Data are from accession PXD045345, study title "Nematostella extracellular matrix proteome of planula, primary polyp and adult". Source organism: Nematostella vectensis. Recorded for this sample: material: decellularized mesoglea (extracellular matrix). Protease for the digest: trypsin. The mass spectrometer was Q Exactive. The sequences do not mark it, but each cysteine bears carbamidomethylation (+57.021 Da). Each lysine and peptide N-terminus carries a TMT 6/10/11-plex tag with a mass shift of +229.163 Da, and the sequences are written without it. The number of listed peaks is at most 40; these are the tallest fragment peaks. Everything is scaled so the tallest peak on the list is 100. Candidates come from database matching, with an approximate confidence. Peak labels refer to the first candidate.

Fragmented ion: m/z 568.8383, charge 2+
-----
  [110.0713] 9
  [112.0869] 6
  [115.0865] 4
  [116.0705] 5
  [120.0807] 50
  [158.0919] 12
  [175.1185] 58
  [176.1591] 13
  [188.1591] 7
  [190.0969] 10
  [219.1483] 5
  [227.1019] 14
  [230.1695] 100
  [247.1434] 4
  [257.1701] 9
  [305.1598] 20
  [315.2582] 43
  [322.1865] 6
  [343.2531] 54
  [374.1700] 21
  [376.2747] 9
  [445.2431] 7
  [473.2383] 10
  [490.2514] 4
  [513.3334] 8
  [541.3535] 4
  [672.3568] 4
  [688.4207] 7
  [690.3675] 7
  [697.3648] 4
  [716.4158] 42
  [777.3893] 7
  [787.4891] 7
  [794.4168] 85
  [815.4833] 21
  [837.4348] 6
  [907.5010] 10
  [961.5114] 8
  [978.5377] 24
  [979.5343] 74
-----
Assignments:
- 230.17: whole tag
- 794.42: y6
- 175.12: y1
- 343.25: b1
- 120.08: imm F
- 315.26: a1
- 716.42: b4
- 815.48: b5
- 374.17: int(PEF)
- 305.16: y2-NH3
- 227.10: int(PE)
- 158.09: y1-NH3
- 473.24: int(PEFV)
- 688.42: a4
- 787.49: a5
- 777.39: y6-NH3
- 322.19: y2
- 112.09: imm R-NH3
- 219.15: int(FV-CO)
- 247.14: int(FV)
- 541.35: a3
- 697.36: y5
Candidate: LPEFVFR - medium; else IPEFVFR - very low
Observed mass: 1135.662 Da